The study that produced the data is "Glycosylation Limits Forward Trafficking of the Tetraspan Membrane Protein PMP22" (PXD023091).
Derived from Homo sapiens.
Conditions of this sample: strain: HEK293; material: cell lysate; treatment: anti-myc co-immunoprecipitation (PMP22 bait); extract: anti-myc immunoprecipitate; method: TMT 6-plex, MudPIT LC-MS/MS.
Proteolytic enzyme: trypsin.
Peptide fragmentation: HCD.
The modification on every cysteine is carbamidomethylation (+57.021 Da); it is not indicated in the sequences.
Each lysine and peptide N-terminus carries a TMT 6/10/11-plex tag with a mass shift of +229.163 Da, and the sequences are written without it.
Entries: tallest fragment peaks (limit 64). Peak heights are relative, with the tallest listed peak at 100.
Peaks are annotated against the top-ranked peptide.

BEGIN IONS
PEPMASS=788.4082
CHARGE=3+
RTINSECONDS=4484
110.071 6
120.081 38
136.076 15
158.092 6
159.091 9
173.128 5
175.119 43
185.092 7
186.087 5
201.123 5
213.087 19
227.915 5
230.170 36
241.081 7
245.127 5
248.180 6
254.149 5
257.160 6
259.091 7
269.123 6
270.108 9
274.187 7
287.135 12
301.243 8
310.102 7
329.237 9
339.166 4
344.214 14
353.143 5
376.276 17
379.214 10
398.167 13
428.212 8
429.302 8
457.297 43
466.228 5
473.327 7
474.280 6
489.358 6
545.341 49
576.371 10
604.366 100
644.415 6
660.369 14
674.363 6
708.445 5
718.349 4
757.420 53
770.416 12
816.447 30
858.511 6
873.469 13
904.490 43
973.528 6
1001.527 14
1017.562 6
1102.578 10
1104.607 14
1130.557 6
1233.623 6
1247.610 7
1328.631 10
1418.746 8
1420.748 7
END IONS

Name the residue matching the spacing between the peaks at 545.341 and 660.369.
Gap 115.028: aspartate (D), residue mass 115.027.

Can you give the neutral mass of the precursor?
The calculation (m/z − 1.00728) × 3 returns 2362.203 Da.

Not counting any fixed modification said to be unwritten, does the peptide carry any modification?
No reportable modification.

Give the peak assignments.
175.119 y_1, 274.187 y_2, 545.341 y_5, 660.369 y_6, 757.420 y_7, 379.214 y_7++, 904.490 y_8, 1104.607 y_10, 344.214 b_1, 457.297 b_2, 604.366 b_3, 816.447 b_5, 873.469 b_6, 1001.527 b_7, 158.092 y_1-NH3, 257.160 y_2-NH3, 1328.631 b_10-H2O, 429.302 a_2, 576.371 a_3, 973.528 a_7, 173.128 SI-CO internal, 185.092 PD-CO internal, 186.087 GQ internal, 201.123 SI internal, 213.087 PD internal, 241.081 EE-H2O internal, 245.127 FP internal, 259.091 EE internal, 270.108 PDG internal, 398.167 PDGQ internal, 120.081 imm(F), 230.170 intact tag

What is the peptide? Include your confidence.
  NLFPDGQEESIFPDGTIVR, probability 99%

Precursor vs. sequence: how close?
The calculated value is m/z 788.4075, and the resulting error is +0.8 ppm.

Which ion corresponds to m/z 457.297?
The signal at m/z 457.297 is annotated b_2: the first 2 residues (NL), charge 1+.

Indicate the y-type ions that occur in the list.
y1, y2, y5, y6, y7, y8 and y10.

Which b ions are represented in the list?
b1, b2, b3, b5, b6 and b7.